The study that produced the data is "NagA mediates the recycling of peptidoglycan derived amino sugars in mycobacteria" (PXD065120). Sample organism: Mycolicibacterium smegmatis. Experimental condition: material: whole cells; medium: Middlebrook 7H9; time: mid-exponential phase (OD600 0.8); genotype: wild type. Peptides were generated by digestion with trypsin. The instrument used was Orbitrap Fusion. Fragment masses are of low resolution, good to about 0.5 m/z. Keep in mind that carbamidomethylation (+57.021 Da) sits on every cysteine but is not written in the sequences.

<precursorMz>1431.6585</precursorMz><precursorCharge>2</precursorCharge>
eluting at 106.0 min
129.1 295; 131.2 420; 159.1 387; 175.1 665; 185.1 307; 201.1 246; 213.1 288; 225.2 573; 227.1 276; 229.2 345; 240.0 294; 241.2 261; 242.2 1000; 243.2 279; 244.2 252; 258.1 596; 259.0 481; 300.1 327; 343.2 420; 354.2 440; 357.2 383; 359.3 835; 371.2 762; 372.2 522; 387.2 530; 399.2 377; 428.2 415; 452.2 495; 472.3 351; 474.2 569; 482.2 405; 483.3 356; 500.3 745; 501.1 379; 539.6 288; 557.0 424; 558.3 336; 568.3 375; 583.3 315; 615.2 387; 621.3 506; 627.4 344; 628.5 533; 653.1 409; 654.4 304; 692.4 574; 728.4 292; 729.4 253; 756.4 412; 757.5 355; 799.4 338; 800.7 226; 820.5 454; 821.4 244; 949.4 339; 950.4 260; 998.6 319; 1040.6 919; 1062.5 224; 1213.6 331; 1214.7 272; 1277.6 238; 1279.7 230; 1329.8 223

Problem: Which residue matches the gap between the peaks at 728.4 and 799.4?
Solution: The gap is 71.0, which matches alanine (A), residue mass 71.0.

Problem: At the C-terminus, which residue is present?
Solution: Arginine, i.e. R.

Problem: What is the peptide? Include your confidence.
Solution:
1. LQEELDAADAWDIDSQLEQAM(+15.99)DALR, probability 0.99

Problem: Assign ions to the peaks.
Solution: 159.1 -> immonium W, 175.1 -> y1, 225.2 -> b2-NH3, 242.2 -> b2, 343.2 -> a3, 354.2 -> b3-NH3, 359.3 -> y3, 371.2 -> b3, 472.3 -> a4, 474.2 -> y4, 500.3 -> b4, 621.3 -> y5, 692.4 -> y6, 728.4 -> b6, 799.4 -> b7, 820.5 -> y7, 821.4 -> y7+i, 949.4 -> y8, 950.4 -> y8+i, 1062.5 -> y9, 1277.6 -> y11

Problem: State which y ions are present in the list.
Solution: y1, y3, y4, y5, y6, y7, y8, y9 and y11.

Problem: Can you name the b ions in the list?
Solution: b2, b3, b4, b6 and b7.